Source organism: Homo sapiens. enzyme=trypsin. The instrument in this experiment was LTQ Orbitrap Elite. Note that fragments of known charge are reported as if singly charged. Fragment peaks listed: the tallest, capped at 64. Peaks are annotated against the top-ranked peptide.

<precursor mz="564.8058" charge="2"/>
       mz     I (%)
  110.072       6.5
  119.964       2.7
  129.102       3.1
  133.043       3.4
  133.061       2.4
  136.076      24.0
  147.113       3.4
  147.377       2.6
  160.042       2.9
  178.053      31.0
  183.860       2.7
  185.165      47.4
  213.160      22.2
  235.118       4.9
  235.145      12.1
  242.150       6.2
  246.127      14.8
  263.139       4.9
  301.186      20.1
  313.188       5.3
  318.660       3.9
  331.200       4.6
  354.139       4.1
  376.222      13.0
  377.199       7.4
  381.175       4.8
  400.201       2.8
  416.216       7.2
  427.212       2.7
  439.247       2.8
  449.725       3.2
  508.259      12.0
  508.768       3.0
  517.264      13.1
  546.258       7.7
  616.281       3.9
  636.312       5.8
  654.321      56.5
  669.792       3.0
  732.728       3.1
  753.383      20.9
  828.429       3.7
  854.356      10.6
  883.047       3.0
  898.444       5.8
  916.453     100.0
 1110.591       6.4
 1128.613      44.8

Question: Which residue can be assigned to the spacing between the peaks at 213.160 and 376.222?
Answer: The match is tyrosine (Y): gap 163.062, residue mass 163.063.

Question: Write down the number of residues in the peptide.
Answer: It contains 10 residues.

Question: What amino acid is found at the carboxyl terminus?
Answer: It is lysine (K).

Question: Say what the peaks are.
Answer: y1 147.11, y3 301.19, y4 416.22, y5 517.26, y6 654.32, y7 753.38, y7(2+) 377.20, y8 916.45, y9(2+) 508.26, b2 213.16, b3 376.22, b7 828.43, y1-H2O 129.10, y6-H2O 636.31, y6-H2O(2+) 318.66, y8-H2O 898.44, y8-H2O(2+) 449.73, a2 185.17, internal-VY-CO 235.15, internal-VY 263.14, internal-HTN[Deamidated] 354.14, internal-YVH 400.20, immonium H 110.07, immonium Y 136.08

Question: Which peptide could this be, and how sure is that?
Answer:
* LVYVHTN[Deamidated]GPK, high